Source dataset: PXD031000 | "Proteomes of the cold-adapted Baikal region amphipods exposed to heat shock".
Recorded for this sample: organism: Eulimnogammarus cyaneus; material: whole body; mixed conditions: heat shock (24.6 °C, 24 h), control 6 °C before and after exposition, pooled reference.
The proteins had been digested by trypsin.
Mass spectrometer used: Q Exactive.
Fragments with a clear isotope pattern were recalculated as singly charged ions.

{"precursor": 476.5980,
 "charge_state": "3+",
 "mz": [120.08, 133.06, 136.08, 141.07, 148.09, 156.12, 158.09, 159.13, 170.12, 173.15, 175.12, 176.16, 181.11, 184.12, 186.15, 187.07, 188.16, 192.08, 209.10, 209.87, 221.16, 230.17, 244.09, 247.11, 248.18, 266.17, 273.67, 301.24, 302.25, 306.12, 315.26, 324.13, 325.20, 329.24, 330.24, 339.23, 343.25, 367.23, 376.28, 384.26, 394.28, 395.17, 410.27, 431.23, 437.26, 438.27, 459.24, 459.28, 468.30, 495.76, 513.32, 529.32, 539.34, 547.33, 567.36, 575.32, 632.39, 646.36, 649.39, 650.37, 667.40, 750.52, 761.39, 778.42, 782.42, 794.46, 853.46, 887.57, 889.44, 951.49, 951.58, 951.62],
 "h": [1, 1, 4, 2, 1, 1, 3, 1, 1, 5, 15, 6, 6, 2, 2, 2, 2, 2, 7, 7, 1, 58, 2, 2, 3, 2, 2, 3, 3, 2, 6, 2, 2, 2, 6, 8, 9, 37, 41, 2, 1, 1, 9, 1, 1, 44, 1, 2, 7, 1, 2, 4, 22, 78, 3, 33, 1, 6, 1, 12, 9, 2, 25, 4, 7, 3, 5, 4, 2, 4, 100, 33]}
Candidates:
1) (+229.16)-HAHADQYK(+229.16) (0.99)
Chemical formula: C58[13C]8H100N16[15N]2O17; Theoretical neutral mass: 1426.7723 Da; Error: -0.1 ppm; Bond coverage: 7 of 7; Neutral mass: 1426.772 Da
Peaks accounted for: 376.28: y1 | 539.34: y2 | 667.40: y3 | 782.42: y4 | 853.46: y5 | 495.76: y6^2 | 367.23: b1 | 184.12: b1^2 | 438.27: b2 | 575.32: b3 | 646.36: b4 | 761.39: b5 | 889.44: b6 | 649.39: y3-H2O | 650.37: y3-NH3 | 339.23: a1 | 410.27: a2 | 547.33: a3 | 181.11: internal AH-CO | 187.07: internal AD | 209.10: internal AH | 244.09: internal DQ | 324.13: internal HAD | 395.17: internal AHAD | 136.08: Imm-Y | 230.17: intact tag